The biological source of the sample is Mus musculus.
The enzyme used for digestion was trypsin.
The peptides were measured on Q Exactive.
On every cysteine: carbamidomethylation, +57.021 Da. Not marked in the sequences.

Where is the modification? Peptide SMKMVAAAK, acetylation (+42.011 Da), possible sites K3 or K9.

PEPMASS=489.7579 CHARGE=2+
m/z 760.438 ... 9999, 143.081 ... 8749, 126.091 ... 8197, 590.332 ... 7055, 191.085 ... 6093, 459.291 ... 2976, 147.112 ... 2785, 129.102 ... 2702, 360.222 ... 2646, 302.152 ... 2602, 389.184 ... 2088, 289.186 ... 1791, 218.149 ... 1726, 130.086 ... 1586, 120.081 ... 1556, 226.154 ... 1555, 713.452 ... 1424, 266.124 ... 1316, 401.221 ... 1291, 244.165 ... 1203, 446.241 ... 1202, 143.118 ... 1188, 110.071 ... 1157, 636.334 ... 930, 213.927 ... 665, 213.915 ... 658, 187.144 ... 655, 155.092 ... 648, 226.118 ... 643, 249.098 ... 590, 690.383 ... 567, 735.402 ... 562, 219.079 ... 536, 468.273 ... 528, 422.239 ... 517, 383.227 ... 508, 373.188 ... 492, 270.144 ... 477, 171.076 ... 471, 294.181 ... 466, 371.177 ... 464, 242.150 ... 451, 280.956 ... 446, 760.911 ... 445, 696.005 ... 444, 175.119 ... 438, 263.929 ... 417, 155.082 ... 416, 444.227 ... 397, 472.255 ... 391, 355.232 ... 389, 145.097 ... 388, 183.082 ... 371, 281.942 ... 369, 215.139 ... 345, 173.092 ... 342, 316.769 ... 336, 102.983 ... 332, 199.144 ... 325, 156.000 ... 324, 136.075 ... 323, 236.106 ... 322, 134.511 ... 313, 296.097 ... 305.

y1 at 147.112, y5 at 459.291 and y6 at 590.332 will fit K3 but will not fit K9. The modification is assigned to K3: SMK[+42.0106]MVAAAK.

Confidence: 99%
Peak assignments:
immonium K(ac)-NH3 126.091
y1-H2O 129.102
y1-NH3 130.086
int(AA) 143.081
immonium K(ac) 143.118
y1 147.112
a2 191.085
y2 218.149
b2 219.079
int(VAA) 242.150
y3 289.186
int(MK[+42.0106]) 302.152
y4 360.222
b3-H2O 371.177
int(MVAA) 373.188
b3 389.184
int(K[+42.0106]MV) 401.221
y8++ 446.241
y5 459.291
int(K[+42.0106]MVA) 472.255
y6 590.332
y7 760.438